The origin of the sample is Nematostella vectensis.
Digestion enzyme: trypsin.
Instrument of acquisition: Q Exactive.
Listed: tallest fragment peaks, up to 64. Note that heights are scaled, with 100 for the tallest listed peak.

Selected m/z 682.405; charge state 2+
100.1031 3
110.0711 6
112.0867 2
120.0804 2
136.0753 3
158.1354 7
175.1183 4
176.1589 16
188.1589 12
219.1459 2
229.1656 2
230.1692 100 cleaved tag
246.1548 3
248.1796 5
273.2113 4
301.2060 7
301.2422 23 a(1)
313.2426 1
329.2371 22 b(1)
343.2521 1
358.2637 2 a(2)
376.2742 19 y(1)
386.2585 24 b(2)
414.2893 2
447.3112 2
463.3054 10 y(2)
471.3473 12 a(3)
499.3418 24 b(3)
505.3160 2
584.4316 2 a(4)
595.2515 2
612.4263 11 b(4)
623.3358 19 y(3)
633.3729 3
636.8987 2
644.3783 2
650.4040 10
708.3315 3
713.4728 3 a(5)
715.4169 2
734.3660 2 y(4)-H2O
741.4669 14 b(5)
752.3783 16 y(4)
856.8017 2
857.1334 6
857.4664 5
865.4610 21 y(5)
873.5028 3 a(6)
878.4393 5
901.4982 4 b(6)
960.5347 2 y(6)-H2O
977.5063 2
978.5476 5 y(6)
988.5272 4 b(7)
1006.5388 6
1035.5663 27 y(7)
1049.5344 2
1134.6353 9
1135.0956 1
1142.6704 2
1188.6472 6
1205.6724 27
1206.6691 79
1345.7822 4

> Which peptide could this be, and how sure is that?
[TMT6plex]-VGILEC[Carbamidomethyl]SK[TMT6plex]
Reliability: very high
Alternative assignments: none in contention

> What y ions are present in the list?
y1, y2, y3, y4, y5, y6 and y7.

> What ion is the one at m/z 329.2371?
mz=329.2371; ion=b(1); description=the first residue (V), charge 1+

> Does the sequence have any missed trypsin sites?
No site was missed.

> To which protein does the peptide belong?
Uncharacterized protein (NEMVEDRAFT_v1g240580, A7RTJ6), residues 211 to 218.